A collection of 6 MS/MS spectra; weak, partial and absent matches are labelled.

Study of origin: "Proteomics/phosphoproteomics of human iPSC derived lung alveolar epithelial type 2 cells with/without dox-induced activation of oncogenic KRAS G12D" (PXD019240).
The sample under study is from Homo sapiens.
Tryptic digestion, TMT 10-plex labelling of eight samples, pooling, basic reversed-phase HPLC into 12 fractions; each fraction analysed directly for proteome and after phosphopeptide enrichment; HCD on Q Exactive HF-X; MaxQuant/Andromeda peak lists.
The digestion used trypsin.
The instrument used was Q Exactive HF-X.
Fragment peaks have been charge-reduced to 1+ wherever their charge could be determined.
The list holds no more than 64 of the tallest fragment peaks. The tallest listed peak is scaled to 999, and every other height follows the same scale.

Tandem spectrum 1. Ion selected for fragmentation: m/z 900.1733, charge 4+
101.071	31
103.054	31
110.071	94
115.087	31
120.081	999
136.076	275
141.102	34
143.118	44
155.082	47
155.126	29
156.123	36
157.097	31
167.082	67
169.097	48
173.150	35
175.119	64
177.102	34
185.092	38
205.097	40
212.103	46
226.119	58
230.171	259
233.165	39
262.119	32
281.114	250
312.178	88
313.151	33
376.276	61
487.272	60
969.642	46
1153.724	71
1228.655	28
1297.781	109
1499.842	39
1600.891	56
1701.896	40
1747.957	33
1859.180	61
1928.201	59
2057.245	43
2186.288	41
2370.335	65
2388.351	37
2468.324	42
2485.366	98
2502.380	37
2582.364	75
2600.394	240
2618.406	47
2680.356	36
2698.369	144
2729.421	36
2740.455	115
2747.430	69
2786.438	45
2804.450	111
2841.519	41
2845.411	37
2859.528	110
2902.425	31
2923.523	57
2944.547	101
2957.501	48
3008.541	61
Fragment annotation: 175.12 y1; 969.64 y7; 1153.72 y9; 1297.78 y11; 1499.84 y13; 1600.89 y14; 1747.96 y15; 313.15 int. PNT; 101.07 imm. Q; 120.08 imm. F; 230.17 intact tag
Top hit: (tmt)-M(ox)QNNSS(ph)PSIS(ph)PNTSFTSDGSPSPLGGIK(tmt)R
Est. probability: 30%
Next best: (tmt)-M(ox)QNNS(ph)S(ph)PSISPNTSFTSDGSPSPLGGIK(tmt)R - 10%; (tmt)-M(ox)QNNS(ph)SPSIS(ph)PNTSFTSDGSPSPLGGIK(tmt)R - 10%; (tmt)-M(ox)QNNSS(ph)PS(ph)ISPNTSFTSDGSPSPLGGIK(tmt)R - 5%; none of these - 45%

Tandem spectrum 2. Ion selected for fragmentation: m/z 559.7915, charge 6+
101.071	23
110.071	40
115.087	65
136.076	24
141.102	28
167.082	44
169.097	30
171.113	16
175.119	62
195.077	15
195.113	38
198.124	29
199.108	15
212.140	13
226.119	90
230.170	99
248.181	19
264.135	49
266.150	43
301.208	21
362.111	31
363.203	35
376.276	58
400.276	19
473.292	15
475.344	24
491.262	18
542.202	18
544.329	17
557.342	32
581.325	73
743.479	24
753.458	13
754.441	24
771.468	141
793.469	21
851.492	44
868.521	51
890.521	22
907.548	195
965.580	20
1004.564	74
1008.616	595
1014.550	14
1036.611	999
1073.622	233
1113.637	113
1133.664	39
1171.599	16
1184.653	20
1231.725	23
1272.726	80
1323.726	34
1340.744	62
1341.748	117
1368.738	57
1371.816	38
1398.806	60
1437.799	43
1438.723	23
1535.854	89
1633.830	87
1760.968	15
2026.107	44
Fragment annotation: 175.12 y1; 557.34 y5; 907.55 y8; 1171.60 y10; 301.21 b1; 473.29 b3; 544.33 b4; 771.47 b6; 868.52 b7; 965.58 b8; 1036.61 b9; 1133.66 b10; 1398.81 b13; 793.47 y7-NH3; 890.52 y8-NH3; 1073.62 y10-H3PO4; 1438.72 y13-H3PO4; 753.46 b6-H2O; 754.44 b6-NH3; 851.49 b7-NH3; 1008.62 a9; 141.10 int. PA-CO; 169.10 int. PA; 171.11 int. PT-CO; 195.11 int. PP; 198.12 int. PQ-CO; 199.11 int. PT; 226.12 int. PQ; 266.15 int. PPA; 362.11 int. PPS(ph); 363.20 int. PPAP; 491.26 int. PPAPQ; 101.07 imm. Q; 230.17 intact tag
Top hit: (tmt)-AATAARPPAPPPAPQPPS(ph)PTPS(ph)PPRPTLAR
Est. probability: 55%
Next best: (tmt)-AATAARPPAPPPAPQPPSPT(ph)PS(ph)PPRPTLAR - 35%

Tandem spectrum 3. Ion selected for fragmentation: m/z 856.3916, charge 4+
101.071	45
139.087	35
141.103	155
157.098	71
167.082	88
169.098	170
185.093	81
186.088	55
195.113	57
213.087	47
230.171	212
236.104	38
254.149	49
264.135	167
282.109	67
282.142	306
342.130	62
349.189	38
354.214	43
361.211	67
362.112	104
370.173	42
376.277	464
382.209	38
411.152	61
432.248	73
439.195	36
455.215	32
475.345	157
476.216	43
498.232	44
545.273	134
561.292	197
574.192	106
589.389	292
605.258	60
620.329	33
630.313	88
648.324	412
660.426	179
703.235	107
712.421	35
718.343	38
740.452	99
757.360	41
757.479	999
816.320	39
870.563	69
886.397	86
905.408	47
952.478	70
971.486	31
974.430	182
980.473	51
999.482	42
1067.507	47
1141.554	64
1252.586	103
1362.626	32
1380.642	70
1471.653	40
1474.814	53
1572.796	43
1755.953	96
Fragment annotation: 376.28 y1; 475.35 y2; 589.39 y3; 660.43 y4; 757.48 y5; 870.56 y6; 361.21 b1; 432.25 b2; 561.29 b3; 648.32 b4; 905.41 b6; 740.45 y5-NH3; 1474.81 y12-H2O; 1755.95 y15-H3PO4; 630.31 b4-H2O; 974.43 b7-H3PO4; 1471.65 b12-H3PO4; 620.33 a4; 141.10 int. PA-CO; 157.10 int. SP-CO; 167.08 int. SP-H2O; 169.10 int. PA; 185.09 int. SP; 186.09 int. GQ; 195.11 int. PP; 213.09 int. PD; 342.13 int. PDE; 362.11 int. PPS(ph); 370.17 int. PSGQ; 382.21 int. PANV; 455.22 int. PDEL; 498.23 int. PSGQQ; 101.07 imm. Q; 230.17 intact tag
Top hit: (tmt)-MAESPC(cam)S(ph)PSGQQPPS(ph)PPSPDELPANVK(tmt)
Est. probability: 70%
Next best: (tmt)-MAESPC(cam)S(ph)PSGQQPPSPPS(ph)PDELPANVK(tmt) - 20%; (tmt)-MAESPC(cam)SPS(ph)GQQPPS(ph)PPSPDELPANVK(tmt) - 5%

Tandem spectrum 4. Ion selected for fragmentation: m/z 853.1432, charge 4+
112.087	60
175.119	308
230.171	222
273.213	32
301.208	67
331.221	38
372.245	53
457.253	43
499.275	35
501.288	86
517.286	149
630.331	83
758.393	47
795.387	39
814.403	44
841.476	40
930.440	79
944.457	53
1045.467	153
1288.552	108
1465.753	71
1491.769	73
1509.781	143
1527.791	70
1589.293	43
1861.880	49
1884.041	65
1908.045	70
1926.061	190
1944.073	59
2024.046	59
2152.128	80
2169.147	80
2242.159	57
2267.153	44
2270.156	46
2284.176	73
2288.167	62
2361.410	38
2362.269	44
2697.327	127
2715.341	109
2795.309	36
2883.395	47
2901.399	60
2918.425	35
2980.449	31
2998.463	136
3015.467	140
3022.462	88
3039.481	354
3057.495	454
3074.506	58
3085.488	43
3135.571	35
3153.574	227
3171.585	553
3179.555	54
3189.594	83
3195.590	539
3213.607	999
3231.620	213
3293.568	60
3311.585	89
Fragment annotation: 175.12 y1; 331.22 y2; 517.29 y4; 944.46 y9; 301.21 b1; 372.25 b2; 501.29 b3; 630.33 b4; 758.39 b5; 930.44 b7; 1045.47 b8; 1288.55 b10; 499.28 y4-H2O; 2024.05 y14-H3PO4; 2795.31 b20-H3PO4; 273.21 a1; 112.09 imm. R-NH3; 230.17 intact tag
Top hit: (tmt)-AAEEQGDDQDS(ph)EK(tmt)S(ph)K(tmt)PAGSDGERR
Est. probability: 75%
Next best: (tmt)-AAEEQGDDQDSEK(tmt)S(ph)K(tmt)PAGS(ph)DGERR - 15%; (tmt)-AAEEQGDDQDS(ph)EK(tmt)SK(tmt)PAGS(ph)DGERR - 10%

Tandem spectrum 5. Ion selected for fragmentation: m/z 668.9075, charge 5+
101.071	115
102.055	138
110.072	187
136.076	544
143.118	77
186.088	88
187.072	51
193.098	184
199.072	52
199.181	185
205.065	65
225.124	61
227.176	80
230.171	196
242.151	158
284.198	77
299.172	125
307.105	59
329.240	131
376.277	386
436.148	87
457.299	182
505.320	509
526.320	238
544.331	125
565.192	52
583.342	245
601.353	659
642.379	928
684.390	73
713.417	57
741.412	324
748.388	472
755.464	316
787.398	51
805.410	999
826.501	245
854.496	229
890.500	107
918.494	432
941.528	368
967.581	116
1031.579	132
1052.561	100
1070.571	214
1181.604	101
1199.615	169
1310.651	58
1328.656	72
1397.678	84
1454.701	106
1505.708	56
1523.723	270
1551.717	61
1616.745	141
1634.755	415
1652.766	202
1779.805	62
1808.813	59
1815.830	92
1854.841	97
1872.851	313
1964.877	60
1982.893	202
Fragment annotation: 376.28 y1; 505.32 y2; 642.38 y3; 755.46 y4; 941.53 y6; 1070.57 y7; 1199.62 y8; 1328.66 y9; 329.24 b1; 457.30 b2; 544.33 b3; 601.35 b4; 748.39 b5; 805.41 b6; 918.49 b7; 1031.58 b8; 1052.56 y7-H2O; 1181.60 y8-H2O; 1310.65 y9-H2O; 1397.68 y10-H3PO4; 1454.70 y11-H3PO4; 526.32 b3-H2O; 583.34 b4-H2O; 684.39 b5-CH4SO; 741.41 b6-CH4SO; 787.40 b6-H2O; 854.50 b7-CH4SO; 967.58 b8-CH4SO; 890.50 a7; 186.09 int. QG; 187.07 int. EG; 199.18 int. LI-CO; 205.07 int. GM(ox); 227.18 int. LI; 242.15 int. LQ; 284.20 int. GLI; 299.17 int. LQG; 101.07 imm. Q; 102.06 imm. E; 110.07 imm. H; 136.08 imm. Y; 230.17 intact tag
Top hit: (tmt)-VQSGM(ox)GLILQGYES(ph)GS(ph)EEEGEIHEK(tmt)
Est. probability: 60%
Next best: (tmt)-VQSGM(ox)GLILQGY(ph)ESGS(ph)EEEGEIHEK(tmt) - 30%

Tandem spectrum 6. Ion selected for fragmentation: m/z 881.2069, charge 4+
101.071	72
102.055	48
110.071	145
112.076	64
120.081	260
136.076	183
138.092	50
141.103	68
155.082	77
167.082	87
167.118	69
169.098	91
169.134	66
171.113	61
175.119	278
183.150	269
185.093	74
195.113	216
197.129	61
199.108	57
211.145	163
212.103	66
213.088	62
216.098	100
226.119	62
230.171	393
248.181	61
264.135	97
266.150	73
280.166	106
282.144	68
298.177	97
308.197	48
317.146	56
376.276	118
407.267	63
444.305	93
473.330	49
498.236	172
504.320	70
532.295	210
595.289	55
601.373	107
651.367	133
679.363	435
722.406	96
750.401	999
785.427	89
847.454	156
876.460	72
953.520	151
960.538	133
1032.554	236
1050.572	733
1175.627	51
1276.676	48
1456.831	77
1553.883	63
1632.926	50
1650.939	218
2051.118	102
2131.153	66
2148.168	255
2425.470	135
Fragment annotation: 175.12 y1; 444.31 y3; 280.17 y4^2; 785.43 y6; 953.52 y8; 1050.57 y9; 1456.83 y13; 1553.88 y14; 1650.94 y15; 532.30 b4; 679.36 b5; 750.40 b6; 847.45 b7; 960.54 b8; 1175.63 b10; 1276.68 b11; 1032.55 y9-H2O; 1632.93 y15-H2O; 2051.12 y19-H3PO4; 2148.17 y20-H3PO4; 651.37 a5; 722.41 a6; 141.10 int. AP-CO; 167.08 int. PS-H2O; 167.12 int. PP-CO; 169.10 int. AP; 169.13 int. VP-CO; 171.11 int. TP-CO; 183.15 int. PI-CO; 185.09 int. PS; 195.11 int. PP; 197.13 int. VP; 199.11 int. TP; 211.15 int. PI; 216.10 int. SQ; 264.14 int. PPS-H2O; 266.15 int. PPA; 282.14 int. PPS; 298.18 int. PIS; 308.20 int. PPL; 317.15 int. SQT; 407.27 int. PPLV; 504.32 int. PPPLV; 601.37 int. PPPPLV; 101.07 imm. Q; 102.06 imm. E; 120.08 imm. F; 230.17 intact tag
Top hit: (tmt)-ASGSFAPISQTPPSFS(ph)PPPPLVPPAPEDLRR
Est. probability: 80%
Next best: (tmt)-ASGSFAPISQTPPS(ph)FSPPPPLVPPAPEDLRR - 15%